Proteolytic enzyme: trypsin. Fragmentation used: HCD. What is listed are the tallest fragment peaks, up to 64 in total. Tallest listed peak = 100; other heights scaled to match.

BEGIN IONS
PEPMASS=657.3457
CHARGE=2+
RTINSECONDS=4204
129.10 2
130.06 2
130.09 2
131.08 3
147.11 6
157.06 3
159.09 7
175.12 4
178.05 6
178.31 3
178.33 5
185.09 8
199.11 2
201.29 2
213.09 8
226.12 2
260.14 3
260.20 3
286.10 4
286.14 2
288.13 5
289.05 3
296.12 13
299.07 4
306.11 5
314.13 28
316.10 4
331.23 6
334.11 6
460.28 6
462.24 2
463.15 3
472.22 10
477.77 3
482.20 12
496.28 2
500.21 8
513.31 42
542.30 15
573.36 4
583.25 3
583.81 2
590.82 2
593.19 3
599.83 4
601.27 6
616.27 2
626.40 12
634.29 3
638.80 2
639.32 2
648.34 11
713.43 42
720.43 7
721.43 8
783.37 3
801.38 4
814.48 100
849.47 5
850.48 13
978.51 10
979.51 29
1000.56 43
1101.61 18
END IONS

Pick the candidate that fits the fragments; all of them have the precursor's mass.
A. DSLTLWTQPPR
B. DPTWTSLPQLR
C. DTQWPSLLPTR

The answer is DPTWTSLPQLR, option B. b and y ions with a match: 2 for A, 13 for B and 2 for C.

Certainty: very strong
Assigned peaks: {"immonium W": 159.09, "y1": 175.12, "a2": 185.09, "internal PT": 199.11, "b2": 213.09, "internal PQ": 226.12, "internal TW-CO": 260.14, "a3": 286.14, "internal TW": 288.13, "b3-H2O": 296.12, "b3": 314.13, "a4": 472.22, "b4-H2O": 482.20, "y4-NH3": 496.28, "b4": 500.21, "y4": 513.31, "y9-H2O 2+": 542.30, "b5-H2O": 583.25, "y10-H2O 2+": 590.82, "y10 2+": 599.83, "b5": 601.27, "y5": 626.40, "parent-H2O 2+": 648.34, "y6": 713.43, "b7-H2O": 783.37, "b7": 801.38, "y7": 814.48, "y8": 1000.56, "y9": 1101.61}